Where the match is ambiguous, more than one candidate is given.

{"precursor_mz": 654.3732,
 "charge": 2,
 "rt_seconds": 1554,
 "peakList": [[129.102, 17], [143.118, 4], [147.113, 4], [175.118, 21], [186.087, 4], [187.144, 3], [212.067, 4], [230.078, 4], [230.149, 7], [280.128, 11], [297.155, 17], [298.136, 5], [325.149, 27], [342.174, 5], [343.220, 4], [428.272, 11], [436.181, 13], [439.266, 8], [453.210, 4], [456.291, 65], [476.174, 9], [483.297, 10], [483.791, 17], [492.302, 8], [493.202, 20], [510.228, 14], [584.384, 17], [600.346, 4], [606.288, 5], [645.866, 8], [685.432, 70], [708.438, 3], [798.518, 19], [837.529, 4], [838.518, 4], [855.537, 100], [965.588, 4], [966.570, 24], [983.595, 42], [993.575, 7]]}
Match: APGESPKGKAPLR - 0.85
Modifications: none; Calculated mass: 1306.7357 Da; Error: -3.0 ppm; Source protein: Alpha-protein kinase 3 (ALPK3, Q96L96); Location: 441-453; Protein's organism: Homo sapiens; Observed mass: 1306.732 Da
Matched peaks:
mz,ion
175.118,y1
456.291,y4
584.384,y5
439.266,y4-NH3
645.866,precursor-NH3^2

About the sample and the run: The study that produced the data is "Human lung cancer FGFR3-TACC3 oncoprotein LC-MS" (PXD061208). The biological source of the sample is Homo sapiens. Sample details: strain: A549; material: cell lysate immunoprecipitate; genotype: FGFR3 overexpression; extract: anti-FLAG immunoprecipitation. The digesting enzyme was trypsin. Fragmentation by HCD; spectra measured on Orbitrap Exploris 480.